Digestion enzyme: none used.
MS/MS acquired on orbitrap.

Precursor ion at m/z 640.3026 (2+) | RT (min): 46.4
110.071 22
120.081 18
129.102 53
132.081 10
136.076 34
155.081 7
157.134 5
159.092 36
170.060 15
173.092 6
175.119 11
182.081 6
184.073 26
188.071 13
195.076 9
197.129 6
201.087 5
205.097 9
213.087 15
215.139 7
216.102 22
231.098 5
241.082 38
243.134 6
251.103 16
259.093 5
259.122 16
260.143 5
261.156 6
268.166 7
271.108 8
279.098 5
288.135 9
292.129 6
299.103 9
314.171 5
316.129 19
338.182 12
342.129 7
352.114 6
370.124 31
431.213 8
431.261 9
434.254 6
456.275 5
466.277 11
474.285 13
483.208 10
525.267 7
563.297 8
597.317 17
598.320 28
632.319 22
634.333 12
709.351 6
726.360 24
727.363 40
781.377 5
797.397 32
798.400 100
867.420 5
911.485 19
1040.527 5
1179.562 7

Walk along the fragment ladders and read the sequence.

Taking the precursor at m/z 640.3026 with its charge of 2+, we get a neutral mass of 1278.591 Da.

y ions, from the C-terminus, starting at water plus a proton (19.018):
y1 182.081: +163.063 = Y
y2 338.182: +156.101 = R
y3 466.277: +128.095 = K
y4 597.317: +131.040 = M
y5 726.360: +129.043 = E
y6 797.397: +71.037 = A
Whole peptide (MH+) minus the last y ion: 482.20 = a gap, not read here

b ladder, read from the N-terminal end, beginning with a proton (1.007):
b2 241.082: +240.075 = perhaps C + H (order unknown)
b3 370.124: +129.042 = E
b4 483.208: +113.084 = L/I

That gives <240.075>ELAEMKRY; these steps do not settle the rest. Any L could be I.

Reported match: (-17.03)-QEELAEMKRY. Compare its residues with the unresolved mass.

(-17.03)-QE weighs 240.075, for the gap of 240.075.
Calculated mass 1278.591 Da; observed 1278.591 Da.

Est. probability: 99%
Peak assignments:
| m/z | ion |
|---|---|
| 182.081 | y1 |
| 338.182 | y2 |
| 466.277 | y3 |
| 597.317 | y4 |
| 726.360 | y5 |
| 797.397 | y6 |
| 241.082 | b2 |
| 370.124 | b3 |
| 483.208 | b4 |
| 352.114 | b3-H2O |
| 213.087 | a2 |
| 342.129 | a3 |
| 314.171 | internal ELA |
| 136.076 | imm(Y) |